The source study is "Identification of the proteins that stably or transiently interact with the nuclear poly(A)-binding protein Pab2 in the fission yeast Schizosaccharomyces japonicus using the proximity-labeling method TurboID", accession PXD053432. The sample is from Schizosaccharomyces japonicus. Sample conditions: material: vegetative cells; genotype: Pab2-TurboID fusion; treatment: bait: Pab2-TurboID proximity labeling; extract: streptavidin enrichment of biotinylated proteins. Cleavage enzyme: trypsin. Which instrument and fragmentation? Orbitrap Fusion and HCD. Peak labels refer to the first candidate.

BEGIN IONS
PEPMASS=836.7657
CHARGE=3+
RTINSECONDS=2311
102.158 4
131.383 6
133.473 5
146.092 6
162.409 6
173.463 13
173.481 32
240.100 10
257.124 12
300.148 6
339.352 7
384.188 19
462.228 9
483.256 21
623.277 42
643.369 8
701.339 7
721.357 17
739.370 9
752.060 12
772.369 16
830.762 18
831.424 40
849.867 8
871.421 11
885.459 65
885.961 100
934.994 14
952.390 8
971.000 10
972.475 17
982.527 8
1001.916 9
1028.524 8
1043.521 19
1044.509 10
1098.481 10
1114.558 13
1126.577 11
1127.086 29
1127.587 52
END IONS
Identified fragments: 701.339 (y6) | 772.369 (y7 +A) | 972.475 (y9 +TV) | 1043.521 (y10 +A) | 1114.558 (y11 +A) | 885.459 (y18 2+) | 934.994 (y19 2+ +V) | 1126.577 (y23 2+) | 257.124 (b2 +QQ) | 739.370 (b7) | 240.100 (b2-NH3) | 623.277 (b6-NH3) | 721.357 (b7-H2O) | 830.762 (prec-H2O 3+) | 384.188 (int(PTNA)) | 483.256 (int(PTNAV)) | 885.961 (y18 2+ iso1)
Candidate: QQPTNAVPVSSVSVAATVASHSNTR [fairly confident]
PTMs: none | Theoretical neutral mass: 2507.2728 Da | Explained intensity: 57% | Protein: RNA polymerase II degradation factor 1 (def1, B6K1K5) | Protein positions: 452-476 | Protein's organism: Schizosaccharomyces japonicus | Neutral mass: 2507.275 Da